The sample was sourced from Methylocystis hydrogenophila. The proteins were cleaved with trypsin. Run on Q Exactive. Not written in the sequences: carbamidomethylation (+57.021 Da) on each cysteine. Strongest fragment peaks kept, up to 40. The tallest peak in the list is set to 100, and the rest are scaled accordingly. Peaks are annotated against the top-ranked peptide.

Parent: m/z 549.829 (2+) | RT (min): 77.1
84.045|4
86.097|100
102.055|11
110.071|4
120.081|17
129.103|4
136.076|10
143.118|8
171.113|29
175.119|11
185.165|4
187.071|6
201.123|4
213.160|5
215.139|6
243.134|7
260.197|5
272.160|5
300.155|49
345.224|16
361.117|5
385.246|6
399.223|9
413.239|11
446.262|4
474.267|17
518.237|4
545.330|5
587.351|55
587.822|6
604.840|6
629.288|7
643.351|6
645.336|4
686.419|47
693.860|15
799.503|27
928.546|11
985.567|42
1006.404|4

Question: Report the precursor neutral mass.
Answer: Using (m/z − 1.00728) × 2, the mass is 1097.643 Da.

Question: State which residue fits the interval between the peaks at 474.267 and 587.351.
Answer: They sit 113.084 apart, and that matches leucine or isoleucine (L/I) (residue mass 113.084).

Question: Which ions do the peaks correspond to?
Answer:
ion	m/z
immonium E-H2O	84.045
immonium L/I	86.097
immonium E	102.055
a2	143.118
b2	171.113
y1	175.119
int LV-CO	185.165
int GE	187.071
int LV	213.160
int EL-CO	215.139
int EL	243.134
a3	272.160
b3	300.155
y3	345.224
a4	385.246
int GELV	399.223
b4	413.239
y4	474.267
y5	587.351
y6	686.419
y7	799.503
y8	928.546
y9	985.567

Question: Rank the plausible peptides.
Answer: IGELVIEGLR, near certain

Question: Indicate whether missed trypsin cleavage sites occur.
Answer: No.